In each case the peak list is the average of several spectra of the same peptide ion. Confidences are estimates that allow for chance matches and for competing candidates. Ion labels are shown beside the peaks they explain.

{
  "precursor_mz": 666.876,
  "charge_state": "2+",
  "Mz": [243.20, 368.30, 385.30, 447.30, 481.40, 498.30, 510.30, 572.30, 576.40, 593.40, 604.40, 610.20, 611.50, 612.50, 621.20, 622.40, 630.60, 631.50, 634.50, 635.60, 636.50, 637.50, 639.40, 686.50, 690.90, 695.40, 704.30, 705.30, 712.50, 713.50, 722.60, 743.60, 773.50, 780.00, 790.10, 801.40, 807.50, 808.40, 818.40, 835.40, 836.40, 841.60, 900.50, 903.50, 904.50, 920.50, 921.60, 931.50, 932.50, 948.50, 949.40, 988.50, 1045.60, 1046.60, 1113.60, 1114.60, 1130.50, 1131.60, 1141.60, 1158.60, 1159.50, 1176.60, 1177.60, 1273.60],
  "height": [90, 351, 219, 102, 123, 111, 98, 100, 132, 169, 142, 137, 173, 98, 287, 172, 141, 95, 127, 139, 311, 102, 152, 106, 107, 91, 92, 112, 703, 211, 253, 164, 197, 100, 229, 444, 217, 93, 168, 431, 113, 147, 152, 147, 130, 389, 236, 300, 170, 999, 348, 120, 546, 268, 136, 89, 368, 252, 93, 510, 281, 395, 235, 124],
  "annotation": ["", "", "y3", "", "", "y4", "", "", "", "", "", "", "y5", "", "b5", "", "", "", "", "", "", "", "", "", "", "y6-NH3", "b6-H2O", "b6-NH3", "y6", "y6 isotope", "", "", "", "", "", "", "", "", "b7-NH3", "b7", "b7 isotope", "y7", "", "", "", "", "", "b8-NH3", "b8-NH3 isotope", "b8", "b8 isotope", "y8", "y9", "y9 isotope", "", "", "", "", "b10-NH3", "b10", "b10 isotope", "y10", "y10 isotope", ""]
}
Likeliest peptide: RMGFETILPLR
Match confidence: almost certain
Monoisotopic mass: 1331.7384 Da; Explained intensity: 51%; Order not shown by the fragments: P9-L10

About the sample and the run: The sample derives from Escherichia coli. Spectra were acquired by CID fragmentation. Fragment tolerance: 0.5 m/z.